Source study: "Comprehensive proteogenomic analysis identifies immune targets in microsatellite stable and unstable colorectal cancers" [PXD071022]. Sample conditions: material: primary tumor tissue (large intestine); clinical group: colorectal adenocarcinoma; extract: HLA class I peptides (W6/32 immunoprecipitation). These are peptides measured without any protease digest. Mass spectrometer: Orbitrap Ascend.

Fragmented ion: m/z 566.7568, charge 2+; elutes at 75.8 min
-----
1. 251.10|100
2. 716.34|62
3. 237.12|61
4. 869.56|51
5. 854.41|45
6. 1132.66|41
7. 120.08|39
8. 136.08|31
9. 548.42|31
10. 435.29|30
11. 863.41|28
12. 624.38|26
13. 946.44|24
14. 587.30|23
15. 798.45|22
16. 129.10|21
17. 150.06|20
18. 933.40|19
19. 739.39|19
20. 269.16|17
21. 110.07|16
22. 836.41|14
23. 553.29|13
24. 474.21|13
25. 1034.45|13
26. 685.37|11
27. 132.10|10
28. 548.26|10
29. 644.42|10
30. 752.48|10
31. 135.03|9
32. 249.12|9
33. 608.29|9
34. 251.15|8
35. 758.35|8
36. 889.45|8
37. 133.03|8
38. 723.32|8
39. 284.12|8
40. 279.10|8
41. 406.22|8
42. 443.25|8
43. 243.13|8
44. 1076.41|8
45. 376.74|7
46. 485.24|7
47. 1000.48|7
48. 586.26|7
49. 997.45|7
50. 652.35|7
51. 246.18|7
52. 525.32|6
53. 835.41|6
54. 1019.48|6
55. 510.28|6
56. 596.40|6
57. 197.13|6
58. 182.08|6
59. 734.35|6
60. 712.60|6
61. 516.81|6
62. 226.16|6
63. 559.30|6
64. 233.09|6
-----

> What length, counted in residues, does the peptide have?
Length: 9 residues.

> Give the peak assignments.
immonium H at 110.07, immonium F at 120.08, y1 at 132.10, immonium Y at 136.08, a2 at 251.10, y2-H2O at 251.15, y2 at 269.16, b2 at 279.10, y3 at 406.22, y4 at 553.29, y5 at 652.35, y6 at 739.39, y7-H2O at 836.41, y7 at 854.41

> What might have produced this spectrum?
DYDSVFHHL (confident)